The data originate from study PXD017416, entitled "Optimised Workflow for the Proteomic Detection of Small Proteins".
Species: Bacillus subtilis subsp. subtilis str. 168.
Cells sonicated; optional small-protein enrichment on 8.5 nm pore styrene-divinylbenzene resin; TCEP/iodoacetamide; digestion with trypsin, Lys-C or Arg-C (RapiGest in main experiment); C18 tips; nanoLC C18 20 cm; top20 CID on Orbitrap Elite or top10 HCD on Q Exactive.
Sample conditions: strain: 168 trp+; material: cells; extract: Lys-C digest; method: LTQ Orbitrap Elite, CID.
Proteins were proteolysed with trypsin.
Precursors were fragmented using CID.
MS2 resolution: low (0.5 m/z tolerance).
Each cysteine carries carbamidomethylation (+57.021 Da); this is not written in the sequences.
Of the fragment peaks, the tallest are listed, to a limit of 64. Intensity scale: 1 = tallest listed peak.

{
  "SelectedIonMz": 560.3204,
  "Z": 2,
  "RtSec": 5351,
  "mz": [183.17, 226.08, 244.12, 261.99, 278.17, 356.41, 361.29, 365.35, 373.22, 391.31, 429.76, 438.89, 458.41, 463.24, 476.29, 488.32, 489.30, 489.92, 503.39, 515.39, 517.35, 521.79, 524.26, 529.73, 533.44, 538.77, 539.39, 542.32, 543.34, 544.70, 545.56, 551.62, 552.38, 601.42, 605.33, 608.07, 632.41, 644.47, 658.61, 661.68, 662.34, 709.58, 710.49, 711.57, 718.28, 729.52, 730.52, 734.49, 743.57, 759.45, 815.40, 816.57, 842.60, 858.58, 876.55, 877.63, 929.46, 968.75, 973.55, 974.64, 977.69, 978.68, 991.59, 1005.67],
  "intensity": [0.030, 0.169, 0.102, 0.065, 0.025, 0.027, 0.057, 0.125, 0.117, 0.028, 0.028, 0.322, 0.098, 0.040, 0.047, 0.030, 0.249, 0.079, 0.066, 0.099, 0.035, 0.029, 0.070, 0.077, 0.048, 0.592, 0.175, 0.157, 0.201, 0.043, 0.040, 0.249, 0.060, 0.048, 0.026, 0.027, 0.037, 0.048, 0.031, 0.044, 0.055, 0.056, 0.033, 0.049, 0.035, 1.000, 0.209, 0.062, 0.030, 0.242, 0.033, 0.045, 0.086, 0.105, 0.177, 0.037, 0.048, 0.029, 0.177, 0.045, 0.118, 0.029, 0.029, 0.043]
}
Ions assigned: [(226.08, "b_2-H2O"), (244.12, "b_2"), (278.17, "y_2"), (365.35, "y_6 2+"), (373.22, "b_3-H2O"), (391.31, "b_3"), (438.89, "y_7 2+"), (488.32, "b_4"), (489.30, "y_8 2+"), (515.39, "y_4-H2O"), (533.44, "y_4"), (551.62, "prec-H2O 2+"), (632.41, "y_5"), (729.52, "y_6"), (730.52, "y_6 iso1"), (743.57, "b_6"), (842.60, "b_7"), (858.58, "y_7-H2O"), (876.55, "y_7"), (877.63, "y_7 iso1"), (973.55, "b_8"), (974.64, "b_8 iso1"), (977.69, "y_8"), (978.68, "y_8 iso1")]
Leading candidate: [Carbamyl]-VTFPVRVMK (fairly confident, 85%); none of these (doubtful, 15%)
PTMs: carbamylation on the N-terminus; Calculated monoisotopic mass: 1118.6270 Da; Explained intensity: 55%